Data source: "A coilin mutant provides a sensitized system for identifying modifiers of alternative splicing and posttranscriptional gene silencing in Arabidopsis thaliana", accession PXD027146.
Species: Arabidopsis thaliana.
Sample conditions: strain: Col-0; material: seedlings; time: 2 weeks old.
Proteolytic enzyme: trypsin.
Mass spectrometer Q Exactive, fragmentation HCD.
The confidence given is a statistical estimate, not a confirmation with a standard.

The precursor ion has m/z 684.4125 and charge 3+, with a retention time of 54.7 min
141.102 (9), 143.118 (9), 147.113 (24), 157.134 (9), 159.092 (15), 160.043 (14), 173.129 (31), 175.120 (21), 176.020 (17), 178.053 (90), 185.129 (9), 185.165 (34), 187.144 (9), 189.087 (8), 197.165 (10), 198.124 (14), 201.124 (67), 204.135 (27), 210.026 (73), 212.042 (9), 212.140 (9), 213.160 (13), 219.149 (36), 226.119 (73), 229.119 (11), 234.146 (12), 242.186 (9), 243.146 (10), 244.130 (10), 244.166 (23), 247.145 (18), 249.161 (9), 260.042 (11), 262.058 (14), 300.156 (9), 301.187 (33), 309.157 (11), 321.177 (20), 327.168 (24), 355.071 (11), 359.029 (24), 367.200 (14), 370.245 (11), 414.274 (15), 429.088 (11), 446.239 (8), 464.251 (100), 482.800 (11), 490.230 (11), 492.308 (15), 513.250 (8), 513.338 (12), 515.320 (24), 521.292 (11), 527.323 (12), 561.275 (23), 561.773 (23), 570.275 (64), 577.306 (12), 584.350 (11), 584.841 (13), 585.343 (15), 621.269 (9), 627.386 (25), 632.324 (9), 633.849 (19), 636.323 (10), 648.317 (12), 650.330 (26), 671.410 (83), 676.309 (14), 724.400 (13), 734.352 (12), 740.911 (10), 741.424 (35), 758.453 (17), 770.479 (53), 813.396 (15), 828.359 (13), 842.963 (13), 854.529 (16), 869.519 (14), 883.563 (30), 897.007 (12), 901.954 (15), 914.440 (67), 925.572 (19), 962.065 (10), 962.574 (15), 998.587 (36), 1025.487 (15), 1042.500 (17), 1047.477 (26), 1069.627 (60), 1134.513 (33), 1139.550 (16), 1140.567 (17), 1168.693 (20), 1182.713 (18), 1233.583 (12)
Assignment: KLQTGVNKLADLVGVTLGPK (99%)
PTMs: none | Formula: C92H163N25O27 | Calculated monoisotopic mass: 2050.2150 Da | Intensity explained: 28% | Residues whose order the peaks leave open: T4-V6, G14-V15
Peak annotations: 671.410: y7, 1069.627: y11, 770.479: y8, 998.587: y10, 741.424: b7, 301.187: y3, 883.563: y9, 627.386: b6, 515.320: y5, 147.113: y1, 244.166: y2, 1182.713: y12, 414.274: y4, 962.574: y19++ M+1, 585.343: b11++ M+1, 869.519: b8, 724.400: b7-NH3, 584.841: b11++, 527.323: b10++, 897.007: y18-NH3++, 370.245: b3, 482.800: b9-H2O++, 962.065: y19++, 300.156: internal-LAD, 242.186: b2, 249.161: y5-H2O++
Further peaks fit a co-eluting peptide: FVVGLGDKVSPTDIEEGMR/3 at m/z 683.68, with 175.120: y1, 247.145: b2, 621.269: y5, 734.352: y6, 1047.477: y9, 1134.513: y10, 1233.583: y11